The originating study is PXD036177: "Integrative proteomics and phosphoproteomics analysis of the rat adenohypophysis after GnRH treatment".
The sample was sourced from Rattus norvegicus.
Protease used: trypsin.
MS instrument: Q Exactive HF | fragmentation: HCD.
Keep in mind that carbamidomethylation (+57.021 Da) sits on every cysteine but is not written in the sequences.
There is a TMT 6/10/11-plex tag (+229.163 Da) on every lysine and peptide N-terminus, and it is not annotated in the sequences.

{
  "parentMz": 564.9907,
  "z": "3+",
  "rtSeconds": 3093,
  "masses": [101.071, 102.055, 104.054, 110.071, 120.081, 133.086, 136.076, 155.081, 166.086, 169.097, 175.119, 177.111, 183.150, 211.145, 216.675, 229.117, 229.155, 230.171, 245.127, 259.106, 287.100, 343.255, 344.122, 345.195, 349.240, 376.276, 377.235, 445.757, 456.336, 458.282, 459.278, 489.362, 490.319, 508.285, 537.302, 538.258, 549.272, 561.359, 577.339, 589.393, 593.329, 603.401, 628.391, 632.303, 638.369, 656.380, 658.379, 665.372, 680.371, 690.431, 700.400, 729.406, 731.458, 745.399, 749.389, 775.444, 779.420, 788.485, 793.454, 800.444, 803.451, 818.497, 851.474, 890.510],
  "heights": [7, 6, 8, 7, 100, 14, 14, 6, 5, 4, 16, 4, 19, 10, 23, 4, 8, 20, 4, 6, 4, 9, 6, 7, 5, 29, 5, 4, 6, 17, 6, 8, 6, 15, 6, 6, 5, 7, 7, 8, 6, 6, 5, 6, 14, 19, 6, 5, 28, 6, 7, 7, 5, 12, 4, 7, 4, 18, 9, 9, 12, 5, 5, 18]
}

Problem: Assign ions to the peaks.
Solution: 175.119: y1, 680.371: y6, 793.454: y7, 890.510: y8, 445.757: y8^2+, 345.195: b1, 458.282: b2, 656.380: b4, 803.451: b5, 775.444: y7-H2O, 638.369: b4-H2O, 120.081: immonium F, 230.171: intact tag

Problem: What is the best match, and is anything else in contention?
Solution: DIPTFPLSSAFIR, 99%

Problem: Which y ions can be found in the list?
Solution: y1, y6, y7 and y8.

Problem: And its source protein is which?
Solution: Choline transporter-like protein 4 (Slc44a4, Q6MG71), residues 478 to 490.